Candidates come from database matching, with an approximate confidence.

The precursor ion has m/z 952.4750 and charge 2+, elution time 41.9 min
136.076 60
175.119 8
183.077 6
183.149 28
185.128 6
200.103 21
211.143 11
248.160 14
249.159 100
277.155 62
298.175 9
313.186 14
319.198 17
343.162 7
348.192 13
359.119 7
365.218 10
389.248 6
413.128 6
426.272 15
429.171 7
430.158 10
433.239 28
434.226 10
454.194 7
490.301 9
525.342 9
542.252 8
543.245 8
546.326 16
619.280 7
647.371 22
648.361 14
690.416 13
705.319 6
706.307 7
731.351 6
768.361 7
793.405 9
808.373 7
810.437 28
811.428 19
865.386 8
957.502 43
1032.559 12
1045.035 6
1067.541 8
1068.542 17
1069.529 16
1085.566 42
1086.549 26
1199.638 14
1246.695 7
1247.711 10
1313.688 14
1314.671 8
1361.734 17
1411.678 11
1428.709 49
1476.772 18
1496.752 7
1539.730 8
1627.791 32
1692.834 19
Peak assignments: 248.16: y2; 319.20: y3; 433.24: y4; 546.33: y5; 647.37: y6; 810.44: y7; 957.50: y8; 1086.55: y9; 1199.64: y10; 1314.67: y11; 1428.71: y12; 1627.79: y14; 277.16: b2; 348.19: b3; 705.32: b6; 793.41: y7-NH3; 1068.54: y9-H2O; 1069.53: y9-NH3; 1411.68: y12-NH3; 1539.73: y13-NH3; 249.16: a2; 185.13: int. IA; 200.10: int. AQ; 313.19: int. IAQ; 343.16: int. NDI; 429.17: int. AQND; 136.08: imm Y
Match: YIAQNDIQ(deam)FYTINATK [60%]; else YIAQN(deam)DIQFYTINATK [30%]
Source protein: Pyruvate:ferredoxin oxidoreductase (nifJ, E6MEU9)
Protein positions: 536-551
Protein's organism: Pseudoramibacter alactolyticus

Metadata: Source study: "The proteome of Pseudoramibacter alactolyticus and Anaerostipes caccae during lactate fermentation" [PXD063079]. Organisms in this study: Anaerostipes caccae and Pseudoramibacter alactolyticus. Sample conditions: material: cells; time: mid-exponential phase. Digestion of the proteins employed trypsin. Instrument: Q Exactive; fragmentation: HCD.